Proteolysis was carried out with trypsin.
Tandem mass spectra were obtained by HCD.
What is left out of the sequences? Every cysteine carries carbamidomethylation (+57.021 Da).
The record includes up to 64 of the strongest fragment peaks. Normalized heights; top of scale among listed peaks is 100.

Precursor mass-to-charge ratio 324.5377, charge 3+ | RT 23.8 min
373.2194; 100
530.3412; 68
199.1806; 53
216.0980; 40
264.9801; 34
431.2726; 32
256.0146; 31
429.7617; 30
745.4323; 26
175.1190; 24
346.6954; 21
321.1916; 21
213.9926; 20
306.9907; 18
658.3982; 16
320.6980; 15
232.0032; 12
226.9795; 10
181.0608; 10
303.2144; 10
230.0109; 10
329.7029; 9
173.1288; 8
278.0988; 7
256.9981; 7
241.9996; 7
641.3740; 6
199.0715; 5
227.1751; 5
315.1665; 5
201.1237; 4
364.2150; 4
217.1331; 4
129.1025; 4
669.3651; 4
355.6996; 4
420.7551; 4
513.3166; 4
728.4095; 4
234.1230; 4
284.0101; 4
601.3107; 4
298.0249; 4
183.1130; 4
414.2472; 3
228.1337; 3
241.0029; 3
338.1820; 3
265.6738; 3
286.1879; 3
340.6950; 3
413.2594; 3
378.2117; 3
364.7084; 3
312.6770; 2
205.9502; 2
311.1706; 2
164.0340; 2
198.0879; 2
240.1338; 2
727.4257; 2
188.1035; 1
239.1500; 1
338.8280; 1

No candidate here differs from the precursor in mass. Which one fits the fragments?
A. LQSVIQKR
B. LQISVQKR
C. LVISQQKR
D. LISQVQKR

Answer: D

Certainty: firm, 99%
Ions assigned: y1 = 175.1190; y2 = 303.2144; y3 = 431.2726; y4 = 530.3412; y4^2 = 265.6738; y5 = 658.3982; y5^2 = 329.7029; y6 = 745.4323; y6^2 = 373.2194; y7^2 = 429.7617; b2 = 227.1751; y2-NH3 = 286.1879; y3-H2O = 413.2594; y3-NH3 = 414.2472; y4-NH3 = 513.3166; y5-NH3 = 641.3740; y5-NH3^2 = 321.1916; y6-H2O = 727.4257; y6-NH3 = 728.4095; y6-H2O^2 = 364.2150; y6-NH3^2 = 364.7084; y7-H2O^2 = 420.7551; a2 = 199.1806; int. IS-CO = 173.1288; int. IS-H2O = 183.1130; int. SQ-CO = 188.1035; int. SQ-H2O = 198.0879; int. IS = 201.1237; int. SQ = 216.0980; int. QV = 228.1337; int. SQV = 315.1665